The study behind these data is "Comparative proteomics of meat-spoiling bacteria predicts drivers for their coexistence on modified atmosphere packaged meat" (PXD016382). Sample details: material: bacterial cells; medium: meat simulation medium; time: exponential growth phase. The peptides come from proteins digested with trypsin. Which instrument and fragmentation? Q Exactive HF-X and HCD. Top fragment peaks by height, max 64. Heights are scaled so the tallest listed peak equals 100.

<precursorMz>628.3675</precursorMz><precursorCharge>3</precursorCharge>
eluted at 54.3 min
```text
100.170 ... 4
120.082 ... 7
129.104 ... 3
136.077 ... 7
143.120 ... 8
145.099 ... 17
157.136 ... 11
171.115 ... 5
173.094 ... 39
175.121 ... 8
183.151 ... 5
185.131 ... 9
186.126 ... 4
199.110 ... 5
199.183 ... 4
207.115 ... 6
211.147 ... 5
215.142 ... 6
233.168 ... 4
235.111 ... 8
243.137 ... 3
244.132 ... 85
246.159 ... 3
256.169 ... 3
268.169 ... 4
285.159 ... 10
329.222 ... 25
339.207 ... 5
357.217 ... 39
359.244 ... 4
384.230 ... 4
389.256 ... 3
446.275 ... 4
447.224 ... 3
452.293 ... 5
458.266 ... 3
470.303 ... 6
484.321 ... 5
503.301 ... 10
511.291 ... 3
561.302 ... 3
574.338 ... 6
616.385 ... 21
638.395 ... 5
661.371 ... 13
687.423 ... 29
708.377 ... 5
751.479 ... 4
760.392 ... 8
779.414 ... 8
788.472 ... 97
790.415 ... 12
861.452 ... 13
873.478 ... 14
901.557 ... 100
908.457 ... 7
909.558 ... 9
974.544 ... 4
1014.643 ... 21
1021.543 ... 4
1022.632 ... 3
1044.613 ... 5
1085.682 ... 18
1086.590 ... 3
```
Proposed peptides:
1) KLEIPGITGLAESSQLAR [90%]
Modified residues: none; Elemental formula: C82H143N23O27; Mass error: +15.0 ppm; Measured neutral mass: 1882.081 Da
Fragment assignments: 175.121 y1, 246.159 y2, 359.244 y3, 446.275 b9-H2O 2+, 484.321 b4, 574.338 y5, 638.395 b6, 661.371 y6, 751.479 b7, 790.415 y7, 861.452 y8, 909.558 b9, 974.544 y9, 1022.632 b10
Probable second peptide in the scan: GINVLDVVNADK/2 at m/z 628.85, with 171.115 b2, 285.159 b3, 384.230 b4, 447.224 y4, 760.392 y7, 873.478 y8, 1086.590 y10